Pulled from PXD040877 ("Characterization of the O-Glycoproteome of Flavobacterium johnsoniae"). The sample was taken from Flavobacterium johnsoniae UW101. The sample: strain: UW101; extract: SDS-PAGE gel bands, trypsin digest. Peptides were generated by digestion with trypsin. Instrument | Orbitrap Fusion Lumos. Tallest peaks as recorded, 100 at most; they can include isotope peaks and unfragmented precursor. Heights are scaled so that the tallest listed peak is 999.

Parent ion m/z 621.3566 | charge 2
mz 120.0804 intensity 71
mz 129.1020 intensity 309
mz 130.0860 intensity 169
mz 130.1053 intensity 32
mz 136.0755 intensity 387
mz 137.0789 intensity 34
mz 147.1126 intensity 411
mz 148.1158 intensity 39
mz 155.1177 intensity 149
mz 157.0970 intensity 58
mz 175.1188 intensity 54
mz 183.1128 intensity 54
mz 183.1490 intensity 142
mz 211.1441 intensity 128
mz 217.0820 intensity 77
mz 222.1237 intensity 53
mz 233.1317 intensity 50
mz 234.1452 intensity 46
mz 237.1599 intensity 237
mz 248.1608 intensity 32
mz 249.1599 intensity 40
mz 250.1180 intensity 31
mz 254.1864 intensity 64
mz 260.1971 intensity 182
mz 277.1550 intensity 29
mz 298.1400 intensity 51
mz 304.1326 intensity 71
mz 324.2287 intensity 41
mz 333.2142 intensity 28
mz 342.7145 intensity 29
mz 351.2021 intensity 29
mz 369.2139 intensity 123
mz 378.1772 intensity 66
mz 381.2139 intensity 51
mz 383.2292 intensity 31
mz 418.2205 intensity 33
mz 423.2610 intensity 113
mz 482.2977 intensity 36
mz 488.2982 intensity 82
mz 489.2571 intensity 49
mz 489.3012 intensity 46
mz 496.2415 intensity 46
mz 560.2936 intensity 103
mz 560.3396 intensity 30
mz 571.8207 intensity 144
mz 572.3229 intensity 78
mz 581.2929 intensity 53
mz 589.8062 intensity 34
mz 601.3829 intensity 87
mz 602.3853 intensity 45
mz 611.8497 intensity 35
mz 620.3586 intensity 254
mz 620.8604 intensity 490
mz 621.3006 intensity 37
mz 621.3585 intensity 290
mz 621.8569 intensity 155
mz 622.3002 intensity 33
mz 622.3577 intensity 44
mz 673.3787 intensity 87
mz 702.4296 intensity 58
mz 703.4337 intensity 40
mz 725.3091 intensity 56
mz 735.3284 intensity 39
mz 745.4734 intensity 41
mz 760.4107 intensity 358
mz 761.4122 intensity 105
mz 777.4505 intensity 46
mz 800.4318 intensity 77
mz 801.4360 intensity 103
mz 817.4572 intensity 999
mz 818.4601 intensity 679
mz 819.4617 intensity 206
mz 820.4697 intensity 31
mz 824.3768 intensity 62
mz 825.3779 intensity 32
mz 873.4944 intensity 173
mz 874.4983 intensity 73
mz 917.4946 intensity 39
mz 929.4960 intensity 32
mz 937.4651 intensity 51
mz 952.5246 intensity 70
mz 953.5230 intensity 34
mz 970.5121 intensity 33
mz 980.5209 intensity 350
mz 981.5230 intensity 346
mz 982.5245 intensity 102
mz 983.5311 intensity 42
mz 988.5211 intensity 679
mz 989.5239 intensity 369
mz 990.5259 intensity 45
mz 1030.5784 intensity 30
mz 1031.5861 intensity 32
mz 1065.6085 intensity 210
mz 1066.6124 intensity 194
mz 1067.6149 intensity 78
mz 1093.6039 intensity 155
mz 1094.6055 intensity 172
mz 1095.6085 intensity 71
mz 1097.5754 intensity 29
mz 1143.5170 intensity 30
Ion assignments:
y9+: 988.52
y9+ M+1: 989.52
y7+: 760.41
prec++: 621.36
b2-NH3+: 237.16
y8+: 873.49
prec++ M+1: 621.86
b3+: 369.21
y7+ M+1: 761.41
y5+: 560.29
y6+: 673.38
y8+ M+1: 874.50
b2+: 254.19
y1+: 175.12
y4+: 489.26
y9+ M+2: 990.53
prec++ M+2: 622.36
b4+: 482.30
y9-H2O+: 970.51
y3+: 418.22
b3-H2O+: 351.20
Peptide matches:
#1 [Delta:H(2)C(2)]-VKDISLAAWGR (40%)